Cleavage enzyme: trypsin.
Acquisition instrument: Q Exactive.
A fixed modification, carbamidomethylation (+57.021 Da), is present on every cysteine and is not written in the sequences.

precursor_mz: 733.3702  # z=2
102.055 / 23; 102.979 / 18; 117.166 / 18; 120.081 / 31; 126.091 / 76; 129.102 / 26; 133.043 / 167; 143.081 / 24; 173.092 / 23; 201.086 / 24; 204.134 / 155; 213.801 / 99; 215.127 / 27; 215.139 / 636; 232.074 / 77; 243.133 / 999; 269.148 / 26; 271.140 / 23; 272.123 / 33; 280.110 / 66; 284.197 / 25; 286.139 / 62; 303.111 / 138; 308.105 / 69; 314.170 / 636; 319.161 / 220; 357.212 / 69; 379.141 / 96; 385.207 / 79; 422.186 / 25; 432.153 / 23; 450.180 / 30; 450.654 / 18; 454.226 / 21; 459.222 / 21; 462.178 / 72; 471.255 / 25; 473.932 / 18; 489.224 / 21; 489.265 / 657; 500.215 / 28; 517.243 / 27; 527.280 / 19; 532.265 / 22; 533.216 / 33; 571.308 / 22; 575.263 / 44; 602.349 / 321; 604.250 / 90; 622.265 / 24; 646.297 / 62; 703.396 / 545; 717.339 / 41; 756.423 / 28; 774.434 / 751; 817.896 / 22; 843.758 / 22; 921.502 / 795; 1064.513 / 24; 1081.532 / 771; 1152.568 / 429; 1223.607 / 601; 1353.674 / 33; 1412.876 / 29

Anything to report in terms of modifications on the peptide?
The answer is yes: acetylation on K10.

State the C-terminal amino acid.
Lysine [K].

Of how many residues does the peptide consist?
The peptide has 13 residues.

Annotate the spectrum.
y2 +GK (204.134); y3 +D (319.161); y4 +K[Acetyl] (489.265); y5 +I (602.349); y6 +T (703.396); y7 +A (774.434); y8 +F (921.502); y9 +C (1081.532); y10 +A (1152.568); y11 +A (1223.607); b2 +IE (243.133); b3 +A (314.170); b4 +A (385.207); y1-H2O (129.102); y4-H2O (471.255); y7-H2O (756.423); y9-NH3 (1064.513); y9-H2O++ (532.265); a2 (215.139); a4 (357.212); int. AA (143.081); int. AT (173.092); int. EA (201.086); int. AC (232.074); int. EAA (272.123); int. CF-CO (280.110); int. IK[Acetyl] (284.197); int. K[Acetyl]D (286.139); int. AAC (303.111); int. CF (308.105); int. ACF (379.141); int. EAAC (432.153); int. AACF (450.180); immonium E (102.055); immonium F (120.081); immonium K(ac)-NH3 (126.091); immonium C(cam) (133.043)

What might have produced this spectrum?
IEAACFATIK[Acetyl]DGK 99%

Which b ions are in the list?
b2, b3 and b4.

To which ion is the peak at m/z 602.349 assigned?
The m/z 602.349 peak is y5, meaning the last 5 residues (IKDGK), charge 1+.

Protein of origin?
Isocitrate dehydrogenase [NAD] subunit alpha, mitochondrial (Idh3a, Q9D6R2), residues 327 to 339.

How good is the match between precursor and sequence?
Against the calculated m/z of 733.3714, the error is -1.6 ppm.